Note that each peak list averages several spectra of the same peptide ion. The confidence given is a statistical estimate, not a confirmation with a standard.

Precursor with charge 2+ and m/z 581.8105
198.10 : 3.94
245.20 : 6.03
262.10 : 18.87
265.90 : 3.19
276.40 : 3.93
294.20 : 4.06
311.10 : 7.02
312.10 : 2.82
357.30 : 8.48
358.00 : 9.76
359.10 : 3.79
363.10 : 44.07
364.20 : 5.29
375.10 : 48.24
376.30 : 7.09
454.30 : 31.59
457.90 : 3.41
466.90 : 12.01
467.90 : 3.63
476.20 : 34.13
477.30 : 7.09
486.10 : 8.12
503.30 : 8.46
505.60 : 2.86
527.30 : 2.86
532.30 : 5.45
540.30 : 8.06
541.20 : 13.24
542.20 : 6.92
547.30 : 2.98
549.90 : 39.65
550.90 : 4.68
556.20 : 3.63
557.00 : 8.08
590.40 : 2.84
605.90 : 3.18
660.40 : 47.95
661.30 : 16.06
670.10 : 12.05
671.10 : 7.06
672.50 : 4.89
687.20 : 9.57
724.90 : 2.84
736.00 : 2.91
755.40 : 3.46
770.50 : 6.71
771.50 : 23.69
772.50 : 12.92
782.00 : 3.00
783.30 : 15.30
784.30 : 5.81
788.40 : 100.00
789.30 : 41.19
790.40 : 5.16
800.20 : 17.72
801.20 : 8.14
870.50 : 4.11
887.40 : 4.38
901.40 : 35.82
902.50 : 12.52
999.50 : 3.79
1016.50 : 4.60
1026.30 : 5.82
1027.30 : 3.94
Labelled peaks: y3 +SEK at 363.10, y4 +L at 476.20, y6 +AL at 660.40, y7 +Q at 788.40, y8 +I at 901.40, b2 +M(ox)N at 262.10, b3 +I at 375.10, b4 +Q at 503.30, b6 +AL at 687.20, b7 +L at 800.20, b8 +S at 887.40, b9 +E at 1016.50, y7-H2O at 770.50, y7-NH3 at 771.50, b3-NH3 at 358.00, b4-NH3 at 486.10, b5-H2O at 556.20, b7-NH3 at 783.30, b8-NH3 at 870.50, b9-NH3 at 999.50, y3 isotope at 364.20, b3 isotope at 376.30, y4 isotope at 477.30, y6 isotope at 661.30, y7-NH3 isotope at 772.50, b7-NH3 isotope at 784.30, y7 isotope at 789.30, b7 isotope at 801.20, y8 isotope at 902.50
Plausible peptides:
1. M(ox)NIQALLSEK: 99%
Formula: C49H87N13O17S | Theoretical neutral mass: 1161.6064 Da | Bond coverage: 7 of 9 | Species: Escherichia coli

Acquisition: The sample is from Escherichia coli. The experiment used CID for fragmentation. Expect fragment mass errors of up to 0.5 m/z.